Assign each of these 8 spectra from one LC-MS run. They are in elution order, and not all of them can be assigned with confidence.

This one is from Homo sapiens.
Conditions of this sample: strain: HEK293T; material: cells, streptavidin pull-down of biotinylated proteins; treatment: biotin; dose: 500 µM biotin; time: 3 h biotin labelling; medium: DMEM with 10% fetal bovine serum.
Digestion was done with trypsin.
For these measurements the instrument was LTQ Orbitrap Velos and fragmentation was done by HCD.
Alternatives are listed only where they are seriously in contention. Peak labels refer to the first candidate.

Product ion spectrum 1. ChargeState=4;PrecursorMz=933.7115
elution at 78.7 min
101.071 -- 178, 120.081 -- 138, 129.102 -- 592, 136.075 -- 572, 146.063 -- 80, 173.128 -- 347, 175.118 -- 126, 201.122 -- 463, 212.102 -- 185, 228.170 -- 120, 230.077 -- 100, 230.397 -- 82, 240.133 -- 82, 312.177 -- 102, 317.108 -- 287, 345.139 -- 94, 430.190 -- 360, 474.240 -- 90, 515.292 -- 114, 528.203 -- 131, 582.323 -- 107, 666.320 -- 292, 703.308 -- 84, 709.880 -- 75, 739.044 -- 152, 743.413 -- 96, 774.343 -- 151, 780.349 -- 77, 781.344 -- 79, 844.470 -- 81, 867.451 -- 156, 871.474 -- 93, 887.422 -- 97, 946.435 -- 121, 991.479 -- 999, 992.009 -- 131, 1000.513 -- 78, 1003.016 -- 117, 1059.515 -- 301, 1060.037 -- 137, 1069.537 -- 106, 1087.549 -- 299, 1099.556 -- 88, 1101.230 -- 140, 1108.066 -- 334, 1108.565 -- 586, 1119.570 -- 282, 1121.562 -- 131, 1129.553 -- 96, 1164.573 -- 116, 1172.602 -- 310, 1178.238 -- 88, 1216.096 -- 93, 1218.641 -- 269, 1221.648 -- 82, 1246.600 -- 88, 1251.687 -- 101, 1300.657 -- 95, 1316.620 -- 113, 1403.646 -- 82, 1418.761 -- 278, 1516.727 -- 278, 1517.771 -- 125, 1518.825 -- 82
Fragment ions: 101.071: Imm-Q | 120.081: Imm-F | 173.128: a2 | 175.118: y1 | 201.122: b2 | 212.102: internal-PN | 228.170: internal-VK | 230.077: internal-ND | 240.133: b3-H2O | 317.108: internal-SND | 345.139: internal-QTD | 430.190: b5 | 528.203: internal-PNSND | 666.320: y5 | 709.880: y12^2 | 739.044: y20^3 | 781.344: y6 | 844.470: y15^2 | 991.479: y8 | 1059.515: b11 | 1099.556: y20-NH3^2 | 1101.230: y30^3 | 1108.066: y20^2 | 1108.565: y20^2 iso1 | 1119.570: y9 | 1172.602: b12 | 1216.096: y22^2 | 1218.641: y10 | 1300.657: b13 | 1418.761: y12 | 1516.727: b15
Best candidate: ISGGDPTGRFAIQTDPNSNDGLVTVVKPIDFETNR as its M+1 isotope
Assignment confidence: possible, 40%
Could also be: ISGGDPTGRFAIQTDPNSN[+0.9840]DGLVTVVKPIDFETNR [unlikely, 35%]; ISGGDPTGRFAIQTDPN[+0.9840]SNDGLVTVVKPIDFETNR [unlikely, 10%]; other [unlikely, 15%]

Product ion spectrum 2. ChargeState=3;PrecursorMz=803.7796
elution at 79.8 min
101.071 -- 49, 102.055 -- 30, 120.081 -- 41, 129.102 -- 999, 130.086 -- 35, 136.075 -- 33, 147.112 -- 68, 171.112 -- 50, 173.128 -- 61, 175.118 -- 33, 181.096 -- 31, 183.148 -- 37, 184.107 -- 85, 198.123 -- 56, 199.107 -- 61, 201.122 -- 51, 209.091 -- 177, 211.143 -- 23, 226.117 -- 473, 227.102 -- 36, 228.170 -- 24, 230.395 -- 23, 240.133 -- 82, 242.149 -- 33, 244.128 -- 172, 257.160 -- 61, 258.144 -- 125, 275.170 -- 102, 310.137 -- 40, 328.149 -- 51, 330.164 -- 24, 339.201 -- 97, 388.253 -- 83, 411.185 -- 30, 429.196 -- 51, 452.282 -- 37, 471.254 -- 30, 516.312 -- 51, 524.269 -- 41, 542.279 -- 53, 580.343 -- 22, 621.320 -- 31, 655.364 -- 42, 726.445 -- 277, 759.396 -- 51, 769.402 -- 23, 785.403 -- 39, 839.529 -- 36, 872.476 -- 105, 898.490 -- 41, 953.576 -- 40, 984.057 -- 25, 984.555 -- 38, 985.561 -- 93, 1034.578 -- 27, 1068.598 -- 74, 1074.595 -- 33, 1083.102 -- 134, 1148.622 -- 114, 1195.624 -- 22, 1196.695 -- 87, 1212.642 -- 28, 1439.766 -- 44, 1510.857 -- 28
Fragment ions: 101.071: Imm-Q | 102.055: Imm-E | 129.102: y1-H2O | 130.086: y1-NH3 | 147.112: y1 | 171.112: internal-PT-CO | 173.128: internal-TV-CO | 181.096: internal-PT-H2O | 183.148: internal-LP-CO | 199.107: internal-PT | 201.122: internal-TV | 211.143: internal-LP | 226.117: b2-H2O | 227.102: b2-NH3 | 228.170: internal-VK | 242.149: internal-IQ | 244.128: b2 | 257.160: y2-H2O | 258.144: y2-NH3 | 275.170: y2 | 328.149: b6-NH3^2 | 339.201: internal-PIQ | 388.253: y3 | 429.196: internal-PTET | 452.282: internal-LPIQ | 471.254: internal-KDNL | 516.312: y4 | 542.279: internal-PTETL | 580.343: internal-PIQIQ | 655.364: internal-PTETLL | 726.445: y6 | 785.403: b7 | 839.529: y7 | 898.490: b8 | 953.576: y8 | 984.057: y17^2 | 984.555: y17^2 iso1 | 1034.578: y18^2 | 1068.598: y9 | 1074.595: y19-NH3^2 | 1083.102: y19^2 | 1195.624: b11-NH3 | 1196.695: y10 | 1212.642: b11 | 1510.857: y13
Best candidate: DKPTETLLNTVKDNLPIQIQK as its M+1 isotope
Assignment confidence: probable, 90%
Could also be: none

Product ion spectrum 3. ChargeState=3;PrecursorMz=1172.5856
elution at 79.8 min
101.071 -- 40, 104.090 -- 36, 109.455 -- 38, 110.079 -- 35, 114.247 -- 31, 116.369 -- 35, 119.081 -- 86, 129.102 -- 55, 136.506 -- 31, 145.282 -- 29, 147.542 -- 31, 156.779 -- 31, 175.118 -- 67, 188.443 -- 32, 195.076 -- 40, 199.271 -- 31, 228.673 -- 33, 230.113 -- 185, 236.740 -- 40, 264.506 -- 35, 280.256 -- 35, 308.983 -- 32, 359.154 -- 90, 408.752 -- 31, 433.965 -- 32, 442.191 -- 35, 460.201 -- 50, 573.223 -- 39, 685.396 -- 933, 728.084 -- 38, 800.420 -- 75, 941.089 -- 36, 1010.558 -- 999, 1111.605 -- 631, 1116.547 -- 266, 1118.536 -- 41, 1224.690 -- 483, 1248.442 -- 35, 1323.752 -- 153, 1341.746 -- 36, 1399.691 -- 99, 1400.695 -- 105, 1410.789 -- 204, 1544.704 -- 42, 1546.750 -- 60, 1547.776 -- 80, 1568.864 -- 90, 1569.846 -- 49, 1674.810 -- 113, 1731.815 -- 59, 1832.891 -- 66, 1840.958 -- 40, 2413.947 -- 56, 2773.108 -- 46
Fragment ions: 101.071: Imm-Q | 175.118: y1 | 230.113: b2 | 359.154: b3 | 442.191: b4-H2O | 460.201: b4 | 573.223: b5-H2O | 685.396: y6 | 800.420: y7 | 1010.558: y9 | 1111.605: y10 | 1116.547: b9 | 1224.690: y11 | 1323.752: y12 | 1399.691: b12 | 1400.695: b12 iso1 | 1410.789: y13 | 1546.750: b13 | 1547.776: b13 iso1 | 1568.864: y15 | 1569.846: y15 iso1 | 1674.810: b14 | 1832.891: b16 | 1840.958: y18
Best candidate: TQETMLQQRPSVFQGTNGTSVITPLDPTAQLR as its M+1 isotope
Assignment confidence: possible, 60%
Could also be: TQETMLQQRPSVFQGTN[+0.9840]GTSVITPLDPTAQLR [unlikely, 30%]

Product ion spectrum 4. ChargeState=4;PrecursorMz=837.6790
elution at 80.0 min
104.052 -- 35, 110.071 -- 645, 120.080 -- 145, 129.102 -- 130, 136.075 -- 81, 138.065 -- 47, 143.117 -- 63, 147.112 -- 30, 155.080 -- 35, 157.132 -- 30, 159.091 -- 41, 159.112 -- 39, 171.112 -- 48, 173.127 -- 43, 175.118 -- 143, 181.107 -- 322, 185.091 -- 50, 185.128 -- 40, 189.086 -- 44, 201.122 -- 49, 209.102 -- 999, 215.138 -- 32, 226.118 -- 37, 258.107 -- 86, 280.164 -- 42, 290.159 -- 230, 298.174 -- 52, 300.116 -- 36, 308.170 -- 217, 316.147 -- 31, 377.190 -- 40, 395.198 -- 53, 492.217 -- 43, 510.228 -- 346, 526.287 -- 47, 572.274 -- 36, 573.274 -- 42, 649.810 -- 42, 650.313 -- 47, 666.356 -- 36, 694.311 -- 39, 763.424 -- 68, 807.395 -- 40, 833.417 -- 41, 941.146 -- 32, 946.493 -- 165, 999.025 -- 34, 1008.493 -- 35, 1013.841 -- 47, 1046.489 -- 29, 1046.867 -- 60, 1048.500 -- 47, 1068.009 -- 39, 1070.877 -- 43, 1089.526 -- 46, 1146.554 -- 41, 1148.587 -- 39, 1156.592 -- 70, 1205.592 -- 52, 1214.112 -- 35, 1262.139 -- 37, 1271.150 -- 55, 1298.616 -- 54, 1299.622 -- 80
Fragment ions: 110.071: Imm-H | 143.117: internal-AV-CO | 171.112: internal-AV | 173.127: internal-SI-CO | 175.118: y1 | 181.107: a2 | 185.091: internal-PS | 201.122: internal-SI | 209.102: b2 | 280.164: internal-PSI-H2O | 290.159: b3-H2O | 298.174: internal-PSI | 300.116: internal-SDP | 308.170: b3 | 316.147: internal-LDS | 377.190: b4-H2O | 395.198: b4 | 492.217: b5-H2O | 510.228: b5 | 526.287: internal-PSILD | 666.356: y16^3 | 694.311: b7 | 763.424: y12^2 | 807.395: b8 | 946.493: y24^3 | 999.025: y16^2 | 1013.841: y26^3 | 1046.867: y27^3 | 1156.592: y19^2 | 1205.592: y20-NH3^2 | 1214.112: y20^2 | 1262.139: y21-NH3^2
Best candidate: HAVSDPSILDSLDLNEDEREVLINNINRR as its M+1 isotope
Assignment confidence: probable, 90%
Could also be: none

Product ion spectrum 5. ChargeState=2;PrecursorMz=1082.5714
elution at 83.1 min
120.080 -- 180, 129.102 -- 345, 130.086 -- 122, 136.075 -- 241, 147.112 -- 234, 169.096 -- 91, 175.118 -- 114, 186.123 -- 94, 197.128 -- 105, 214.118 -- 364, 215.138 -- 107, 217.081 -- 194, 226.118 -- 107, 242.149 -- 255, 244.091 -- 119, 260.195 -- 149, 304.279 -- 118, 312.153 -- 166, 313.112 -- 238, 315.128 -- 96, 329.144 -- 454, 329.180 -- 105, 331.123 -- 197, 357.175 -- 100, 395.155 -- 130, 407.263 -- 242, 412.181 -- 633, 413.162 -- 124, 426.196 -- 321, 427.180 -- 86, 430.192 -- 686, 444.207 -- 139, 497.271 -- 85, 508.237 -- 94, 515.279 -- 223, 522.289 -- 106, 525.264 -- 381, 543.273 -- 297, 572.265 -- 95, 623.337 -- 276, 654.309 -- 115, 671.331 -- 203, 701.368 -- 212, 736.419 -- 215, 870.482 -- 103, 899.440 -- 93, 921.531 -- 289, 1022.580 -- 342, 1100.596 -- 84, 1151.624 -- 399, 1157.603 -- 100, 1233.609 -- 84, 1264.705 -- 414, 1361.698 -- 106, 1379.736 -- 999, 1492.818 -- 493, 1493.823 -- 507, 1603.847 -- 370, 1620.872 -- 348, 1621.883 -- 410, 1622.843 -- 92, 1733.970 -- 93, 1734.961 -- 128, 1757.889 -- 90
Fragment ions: 120.080: Imm-F | 129.102: y1-H2O | 130.086: y1-NH3 | 147.112: y1 | 186.123: a2 | 197.128: internal-TI-H2O | 214.118: b2 | 215.138: internal-TI | 217.081: internal-DT | 242.149: internal-IQ | 260.195: y2 | 313.112: internal-NDT-H2O | 329.144: b3 | 331.123: internal-NDT | 357.175: internal-QID | 407.263: y3 | 412.181: b4-H2O | 413.162: b4-NH3 | 430.192: b4 | 444.207: internal-NDTI | 515.279: a5 | 522.289: y4 | 525.264: b5-H2O | 543.273: b5 | 623.337: y5 | 654.309: b6-NH3 | 671.331: b6 | 736.419: y6 | 899.440: b8 | 921.531: y8 | 1022.580: y9 | 1151.624: y10 | 1264.705: y11 | 1379.736: y12 | 1492.818: y13 | 1493.823: y13 iso1 | 1603.847: y14-NH3 | 1620.872: y14 | 1621.883: y14 iso1 | 1733.970: y15 | 1734.961: y15 iso1
Best candidate: VNDTIQIDLETGKITDFIK as its M+1 isotope
Assignment confidence: probable, 90%
Could also be: none

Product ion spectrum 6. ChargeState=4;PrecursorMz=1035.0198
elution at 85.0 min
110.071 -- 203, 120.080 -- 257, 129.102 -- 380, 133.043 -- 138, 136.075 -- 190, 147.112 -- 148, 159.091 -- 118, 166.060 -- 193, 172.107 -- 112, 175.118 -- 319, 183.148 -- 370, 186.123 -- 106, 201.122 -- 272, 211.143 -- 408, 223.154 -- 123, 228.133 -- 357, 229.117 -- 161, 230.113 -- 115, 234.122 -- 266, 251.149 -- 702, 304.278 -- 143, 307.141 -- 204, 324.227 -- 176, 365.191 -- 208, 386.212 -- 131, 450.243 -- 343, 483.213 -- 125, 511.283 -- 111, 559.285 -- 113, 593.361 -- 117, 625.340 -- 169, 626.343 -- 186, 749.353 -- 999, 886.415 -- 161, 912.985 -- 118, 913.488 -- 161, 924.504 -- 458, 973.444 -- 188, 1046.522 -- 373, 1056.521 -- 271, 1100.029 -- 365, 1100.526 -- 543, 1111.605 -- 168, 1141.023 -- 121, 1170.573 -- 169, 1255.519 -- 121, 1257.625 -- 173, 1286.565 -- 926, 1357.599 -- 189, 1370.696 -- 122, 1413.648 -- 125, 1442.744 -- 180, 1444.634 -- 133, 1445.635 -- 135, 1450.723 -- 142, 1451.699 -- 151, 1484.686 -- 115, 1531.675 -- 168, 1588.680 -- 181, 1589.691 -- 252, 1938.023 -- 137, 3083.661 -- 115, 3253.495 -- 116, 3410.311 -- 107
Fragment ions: 110.071: Imm-H | 120.080: Imm-F | 175.118: y1 | 183.148: internal-IP-CO | 186.123: internal-KG | 201.122: internal-LS | 211.143: internal-IP | 223.154: a2 | 228.133: internal-LN | 229.117: internal-LN[+0.9840] | 251.149: b2 | 324.227: internal-IPI | 365.191: b3 | 450.243: y3 | 511.283: b9^2 | 559.285: internal-PGFSGL | 625.340: b5 | 626.343: b5 iso1 | 749.353: y6 | 886.415: y7 | 924.504: b8 | 973.444: y8 | 1100.029: y21^2 | 1100.526: y21^2 iso1 | 1286.565: y11 | 1357.599: y12 | 1444.634: y13 | 1445.635: y13 iso1 | 1531.675: y14 | 1588.680: y15 | 1589.691: y15 iso1 | 1938.023: b18
Best candidate: IHNFLKGNPGFSGLN[+0.9840]LNIPILSSLGSSAPSESHPSDFQR as its M+1 isotope
Assignment confidence: possible, 45%
Could also be: IHNFLKGNPGFSGLNLN[+0.9840]IPILSSLGSSAPSESHPSDFQR as its M+1 isotope [possible, 40%]; other [unlikely, 15%]

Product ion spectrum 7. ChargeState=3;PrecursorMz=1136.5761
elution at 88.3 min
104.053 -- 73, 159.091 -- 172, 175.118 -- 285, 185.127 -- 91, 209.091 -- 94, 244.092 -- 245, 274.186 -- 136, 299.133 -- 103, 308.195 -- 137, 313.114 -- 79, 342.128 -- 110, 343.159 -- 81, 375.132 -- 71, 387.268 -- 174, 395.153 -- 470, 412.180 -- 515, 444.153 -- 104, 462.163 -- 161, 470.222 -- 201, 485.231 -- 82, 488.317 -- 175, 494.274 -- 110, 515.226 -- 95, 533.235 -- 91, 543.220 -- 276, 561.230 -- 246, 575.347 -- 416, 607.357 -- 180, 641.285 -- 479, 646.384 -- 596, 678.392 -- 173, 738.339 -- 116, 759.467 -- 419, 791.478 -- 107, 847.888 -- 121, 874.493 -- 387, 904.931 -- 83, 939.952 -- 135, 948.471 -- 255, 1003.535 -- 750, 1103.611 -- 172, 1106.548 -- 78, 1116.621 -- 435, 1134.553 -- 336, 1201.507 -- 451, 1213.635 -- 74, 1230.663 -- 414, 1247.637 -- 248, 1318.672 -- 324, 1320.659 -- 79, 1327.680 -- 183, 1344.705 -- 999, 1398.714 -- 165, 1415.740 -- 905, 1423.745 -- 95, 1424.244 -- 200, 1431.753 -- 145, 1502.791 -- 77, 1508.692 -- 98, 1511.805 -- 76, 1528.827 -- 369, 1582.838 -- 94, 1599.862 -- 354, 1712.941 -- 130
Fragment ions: 104.053: Imm-M | 159.091: Imm-W | 175.118: y1 | 185.127: internal-LA | 244.092: b3 | 274.186: y2 | 308.195: internal-PPL | 342.128: internal-PDE | 375.132: b4 | 387.268: y3 | 444.153: b5-H2O | 462.163: b5 | 470.222: internal-PDEK | 488.317: y4 | 494.274: internal-PPLW | 533.235: a6 | 543.220: b6-H2O | 561.230: b6 | 575.347: y5 | 607.357: internal-PPLWL | 641.285: internal-PDEKGN | 646.384: y6 | 678.392: internal-PPLWLA | 759.467: y7 | 847.888: b16^2 | 874.493: y8 | 939.952: b18^2 | 1003.535: y9 | 1103.611: y20^2 | 1116.621: y10 | 1201.507: b12 | 1213.635: y11-NH3 | 1230.663: y11 | 1327.680: y12-NH3 | 1344.705: y12 | 1398.714: y13-NH3 | 1415.740: y13 | 1423.745: y26^2 | 1424.244: y26^2 iso1 | 1508.692: b15 | 1511.805: y14-NH3 | 1528.827: y14 | 1582.838: y15-NH3 | 1599.862: y15 | 1712.941: y16
Best candidate: GADMSVPDEKGNPPLWLALANNLEDIASTLVR as its M+1 isotope
Assignment confidence: probable, 90%
Could also be: none

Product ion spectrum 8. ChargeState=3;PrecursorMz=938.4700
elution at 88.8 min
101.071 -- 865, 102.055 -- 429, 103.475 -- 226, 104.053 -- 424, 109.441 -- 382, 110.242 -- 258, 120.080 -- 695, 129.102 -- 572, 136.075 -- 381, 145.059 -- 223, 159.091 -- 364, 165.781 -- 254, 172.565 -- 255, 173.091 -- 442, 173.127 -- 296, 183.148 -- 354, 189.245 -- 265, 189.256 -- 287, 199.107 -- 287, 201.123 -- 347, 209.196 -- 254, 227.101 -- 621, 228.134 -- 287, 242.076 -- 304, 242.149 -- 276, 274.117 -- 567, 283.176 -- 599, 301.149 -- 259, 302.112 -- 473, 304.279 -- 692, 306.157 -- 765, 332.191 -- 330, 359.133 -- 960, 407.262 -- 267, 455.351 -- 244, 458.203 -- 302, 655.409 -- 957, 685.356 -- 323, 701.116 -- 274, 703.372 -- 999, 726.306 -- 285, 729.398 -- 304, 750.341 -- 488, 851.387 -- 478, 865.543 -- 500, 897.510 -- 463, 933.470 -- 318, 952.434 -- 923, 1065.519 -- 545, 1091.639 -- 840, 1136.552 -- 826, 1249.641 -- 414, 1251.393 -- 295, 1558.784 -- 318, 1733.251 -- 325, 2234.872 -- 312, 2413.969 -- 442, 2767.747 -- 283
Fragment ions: 101.071: Imm-Q | 102.055: Imm-E | 104.053: Imm-M | 120.080: Imm-F | 173.091: b2 | 301.149: b3 | 306.157: y2 | 750.341: y6 | 851.387: y7 | 933.470: b9 | 952.434: y8 | 1065.519: y9 | 1136.552: y10 | 1249.641: y11
Best candidate: TAQFDISVASEIMAVLALTTSLEDMR as its M+1 isotope
Assignment confidence: probable, 90%
Could also be: none